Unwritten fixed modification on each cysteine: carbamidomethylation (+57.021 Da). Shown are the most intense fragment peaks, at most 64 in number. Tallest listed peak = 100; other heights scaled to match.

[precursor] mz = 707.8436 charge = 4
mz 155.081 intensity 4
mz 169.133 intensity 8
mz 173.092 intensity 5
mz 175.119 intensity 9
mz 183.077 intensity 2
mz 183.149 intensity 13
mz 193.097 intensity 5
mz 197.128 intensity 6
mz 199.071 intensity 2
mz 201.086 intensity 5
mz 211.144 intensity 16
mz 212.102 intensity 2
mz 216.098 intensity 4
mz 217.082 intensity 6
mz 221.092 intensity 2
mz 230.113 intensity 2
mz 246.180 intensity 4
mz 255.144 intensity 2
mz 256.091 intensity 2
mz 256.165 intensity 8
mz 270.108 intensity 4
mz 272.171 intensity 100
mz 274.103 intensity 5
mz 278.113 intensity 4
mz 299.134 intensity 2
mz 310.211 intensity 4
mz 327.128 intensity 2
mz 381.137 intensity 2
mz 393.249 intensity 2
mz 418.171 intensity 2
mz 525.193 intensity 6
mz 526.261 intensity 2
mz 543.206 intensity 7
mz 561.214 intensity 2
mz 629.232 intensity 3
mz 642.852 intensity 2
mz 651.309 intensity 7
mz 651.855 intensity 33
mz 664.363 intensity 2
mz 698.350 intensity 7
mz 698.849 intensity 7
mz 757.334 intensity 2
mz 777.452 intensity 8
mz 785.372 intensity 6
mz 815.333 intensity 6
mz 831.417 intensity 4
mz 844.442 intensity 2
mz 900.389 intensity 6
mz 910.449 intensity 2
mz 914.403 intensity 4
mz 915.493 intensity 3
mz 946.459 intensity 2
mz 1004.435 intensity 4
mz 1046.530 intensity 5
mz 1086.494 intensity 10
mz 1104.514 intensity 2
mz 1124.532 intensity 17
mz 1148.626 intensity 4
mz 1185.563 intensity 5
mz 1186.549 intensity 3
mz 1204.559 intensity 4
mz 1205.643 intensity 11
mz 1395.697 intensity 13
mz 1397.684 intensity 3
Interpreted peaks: y1 +R at 175.119; y2 +P at 272.171; y6 at 785.372; y7 +D at 900.389; y9 +SV at 1086.494; y10 +V at 1185.563; y12 +PL at 1395.697; y12^2+ at 698.350; b2 +EA at 201.086; b6 at 561.214; b8 +PV at 757.334; y2-NH3 at 255.144; b2-H2O at 183.077; b3-H2O at 270.108; b6-H2O at 543.206; a2 at 173.092; PV-CO internal at 169.133; GY-CO internal at 193.097; PV internal at 197.128; SE-H2O internal at 199.071; TQ-H2O internal at 212.102; NT internal at 216.098; SE internal at 217.082; GY internal at 221.092; TQ internal at 230.113; SEG-H2O internal at 256.091; SEG internal at 274.103; YN internal at 278.113; PVL internal at 310.211; y12^2+ M+1 at 698.849
Likeliest peptide: EASEGSPVLGYNTQPLVSVDFNHDPR [90%]
Mods: none
Molecular formula: C123H186N34O43
Calculated mass: 2827.3413 Da
Source protein: Glyceraldehyde-3-phosphate dehydrogenase (gap, P27726)
Residues: 265-290
Protein's organism: Pseudomonas aeruginosa
Measured neutral mass: 2827.345 Da
Residues whose order the peaks leave open: E1-A2, S3-S6, P7-V8, L9-Q14, P15-L16, S18-V19, F21-D24
Likely co-fragmented peptide: LPGGSQVLAEAFVK, 2+, precursor 708.40. Ions: b2 at 211.144; y2 at 246.180; y3 at 393.249; y6 at 664.363; y7 at 777.452; y11 at 1148.626; y12 at 1205.643

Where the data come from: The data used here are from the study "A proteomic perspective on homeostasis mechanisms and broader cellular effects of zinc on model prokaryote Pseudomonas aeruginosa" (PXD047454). Sample origin: Pseudomonas aeruginosa PAO1. The sample was digested using trypsin. Instrument for these spectra: Q Exactive.